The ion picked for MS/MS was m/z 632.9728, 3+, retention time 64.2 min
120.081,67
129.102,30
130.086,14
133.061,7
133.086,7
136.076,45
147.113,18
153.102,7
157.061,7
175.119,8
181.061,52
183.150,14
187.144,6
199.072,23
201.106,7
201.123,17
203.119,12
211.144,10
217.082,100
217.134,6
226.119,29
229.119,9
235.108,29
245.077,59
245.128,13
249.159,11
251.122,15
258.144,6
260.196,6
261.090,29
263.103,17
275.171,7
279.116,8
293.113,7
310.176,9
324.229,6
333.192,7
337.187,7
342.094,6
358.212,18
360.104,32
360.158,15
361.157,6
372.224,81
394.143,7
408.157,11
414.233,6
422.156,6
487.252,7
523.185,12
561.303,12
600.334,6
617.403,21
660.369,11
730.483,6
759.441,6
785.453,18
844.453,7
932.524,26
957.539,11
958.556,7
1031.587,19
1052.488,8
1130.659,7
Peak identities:
120.081: Imm-F
129.102: y1-H2O+
130.086: y1-NH3+
147.113: y1+
201.123: internal EV-CO
217.082: a2+
226.119: internal PQ
229.119: internal EV
235.108: internal DF-CO
245.077: b2+
251.122: internal FM-CO
258.144: y2-NH3+
261.090: internal ME
263.103: internal DF
275.171: y2+
279.116: internal FM
333.192: internal FGK
342.094: b3-H2O+
360.104: b3+
360.158: internal MEV
372.224: y3+
394.143: internal DFM
408.157: internal FME
414.233: internal GKLD
487.252: y4+
523.185: internal EDFM
600.334: y5+
785.453: y7+
932.524: y8+
1031.587: y9+
1130.659: y10+
Best hit: DEDFMEVVFGKLDPQK (99%)
Modified residues: none
Monoisotopic mass: 1895.8975 Da
Precursor error: -0.5 ppm
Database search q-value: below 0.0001
Protein match: Peroxisomal multifunctional enzyme type 2 (Hsd17b4, P51660)
Taxon: Mus musculus
Termini: one end was not made by the enzyme

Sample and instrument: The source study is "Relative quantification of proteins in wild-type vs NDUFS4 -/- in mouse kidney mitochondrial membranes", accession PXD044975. Organism: Mus musculus. Sample conditions: material: kidney mitochondrial membranes; genotype: wild type; health: healthy; time: age 4-5 weeks. Enzyme used for proteolysis: trypsin. Instrument used: Q Exactive HF. Fragmentation used: HCD.